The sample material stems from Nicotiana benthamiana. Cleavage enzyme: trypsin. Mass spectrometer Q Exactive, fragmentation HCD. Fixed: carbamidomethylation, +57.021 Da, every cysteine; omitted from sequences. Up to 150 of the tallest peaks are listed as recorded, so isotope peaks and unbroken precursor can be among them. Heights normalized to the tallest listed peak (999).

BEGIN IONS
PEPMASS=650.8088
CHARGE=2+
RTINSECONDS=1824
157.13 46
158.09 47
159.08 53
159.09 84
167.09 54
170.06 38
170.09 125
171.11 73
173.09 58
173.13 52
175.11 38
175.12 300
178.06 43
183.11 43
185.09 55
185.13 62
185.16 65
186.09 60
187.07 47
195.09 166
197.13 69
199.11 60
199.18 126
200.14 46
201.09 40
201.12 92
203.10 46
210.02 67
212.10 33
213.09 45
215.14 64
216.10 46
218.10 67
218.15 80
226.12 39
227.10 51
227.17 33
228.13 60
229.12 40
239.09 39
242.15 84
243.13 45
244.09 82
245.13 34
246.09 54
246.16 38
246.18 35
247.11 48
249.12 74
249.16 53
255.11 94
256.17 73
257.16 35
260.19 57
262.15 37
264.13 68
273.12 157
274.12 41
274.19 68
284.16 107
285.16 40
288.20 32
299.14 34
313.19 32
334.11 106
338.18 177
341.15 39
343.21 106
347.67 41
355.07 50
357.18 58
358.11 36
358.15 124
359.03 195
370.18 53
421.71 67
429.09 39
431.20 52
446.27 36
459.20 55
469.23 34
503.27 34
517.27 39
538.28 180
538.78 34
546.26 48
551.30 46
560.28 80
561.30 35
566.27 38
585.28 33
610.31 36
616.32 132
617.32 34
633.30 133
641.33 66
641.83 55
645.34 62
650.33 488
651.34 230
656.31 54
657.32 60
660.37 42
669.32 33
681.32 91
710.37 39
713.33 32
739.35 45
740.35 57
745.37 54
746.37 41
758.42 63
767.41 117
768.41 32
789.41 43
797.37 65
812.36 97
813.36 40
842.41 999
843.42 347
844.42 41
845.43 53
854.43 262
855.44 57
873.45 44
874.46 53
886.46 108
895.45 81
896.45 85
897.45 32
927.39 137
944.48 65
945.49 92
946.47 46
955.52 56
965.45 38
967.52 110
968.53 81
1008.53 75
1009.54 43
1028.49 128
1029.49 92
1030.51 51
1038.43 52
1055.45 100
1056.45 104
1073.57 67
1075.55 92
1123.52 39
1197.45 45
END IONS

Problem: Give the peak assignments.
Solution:
- 175.12: y1
- 246.16: y2
- 343.21: y3
- 616.32: y5
- 745.37: y6
- 842.41: y7
- 421.71: y7(2+)
- 1028.49: y8
- 273.12: b3
- 459.20: b4
- 1055.45: b9
- 158.09: y1-17
- 255.11: b3-18
- 1038.43: b9-17
- 245.13: a3
- 431.20: a4
- 159.09: immonium W
- 274.12: b3+i
- 617.32: y5+i
- 746.37: y6+i
- 843.42: y7+i
- 844.42: y7+2i
- 1029.49: y8+i
- 1030.51: y8+2i
- 1056.45: b9+i

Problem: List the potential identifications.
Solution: GSQWPESWPAR
Estimated confidence: almost certain

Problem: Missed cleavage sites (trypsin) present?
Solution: Zero.